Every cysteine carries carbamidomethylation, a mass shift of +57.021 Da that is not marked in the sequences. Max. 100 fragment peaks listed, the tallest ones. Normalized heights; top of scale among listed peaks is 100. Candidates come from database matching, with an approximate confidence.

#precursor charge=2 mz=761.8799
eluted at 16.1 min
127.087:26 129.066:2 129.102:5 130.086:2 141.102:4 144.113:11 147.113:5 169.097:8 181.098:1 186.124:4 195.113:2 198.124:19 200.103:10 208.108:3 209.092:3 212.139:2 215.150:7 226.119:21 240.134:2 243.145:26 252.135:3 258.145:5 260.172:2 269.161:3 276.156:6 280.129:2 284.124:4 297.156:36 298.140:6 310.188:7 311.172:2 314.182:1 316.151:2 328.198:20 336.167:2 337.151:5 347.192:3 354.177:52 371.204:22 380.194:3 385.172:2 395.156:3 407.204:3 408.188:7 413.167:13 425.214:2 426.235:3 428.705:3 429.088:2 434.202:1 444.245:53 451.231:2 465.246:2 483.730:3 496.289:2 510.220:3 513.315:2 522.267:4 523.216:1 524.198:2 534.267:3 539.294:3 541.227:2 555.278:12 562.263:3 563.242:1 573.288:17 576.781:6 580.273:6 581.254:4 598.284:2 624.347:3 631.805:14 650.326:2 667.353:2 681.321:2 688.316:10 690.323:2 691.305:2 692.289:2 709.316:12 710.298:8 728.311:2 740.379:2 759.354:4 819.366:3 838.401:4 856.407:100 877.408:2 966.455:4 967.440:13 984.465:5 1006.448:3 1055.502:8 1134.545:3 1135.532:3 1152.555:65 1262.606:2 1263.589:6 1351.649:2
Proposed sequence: (+43.01)-KAQPAQPADEPAEK (confidence 0.80); else K(+43.01)AQPAQPADEPAEK (confidence 0.15)
Peak labels, taking the likeliest candidate:
147.113,y1
276.156,y2
347.192,y3
444.245,y4
573.288,y5
688.316,y6
759.354,y7
856.407,y8
428.705,y8^2
984.465,y9
1055.502,y10
1152.555,y11
576.781,y11^2
1351.649,y13
243.145,b2
371.204,b3
539.294,b5
667.353,b6
129.102,y1-18
130.086,y1-17
258.145,y2-18
426.235,y4-18
555.278,y5-18
838.401,y8-18
966.455,y9-18
967.440,y9-17
483.730,y9-18^2
1134.545,y11-18
1135.532,y11-17
1262.606,y12-18
1263.589,y12-17
631.805,y12-18^2
226.119,b2-17
354.177,b3-17
451.231,b4-17
522.267,b5-17
650.326,b6-17
580.273,b11-17^2
144.113,a1
215.150,a2
141.102,int(PA-28)
169.097,int(PA)
200.103,int(AQ)
280.129,int(EPA-18)
284.124,int(PAD)
297.156,int(AQP)
298.140,int(EPA)
413.167,int(PADE)
425.214,int(QPAQ)
465.246,int(PAQPA)
510.220,int(PADEP)
581.254,int(PADEPA)

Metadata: Derived from Homo sapiens. Conditions of this sample: clinical group: histologically normal; time: adult; material: adrenal gland; extract: SDS-PAGE gel protein fractionation; method: gel fractionation, LTQ Orbitrap Velos; fraction: 15. Proteolysis: trypsin. These are HCD spectra.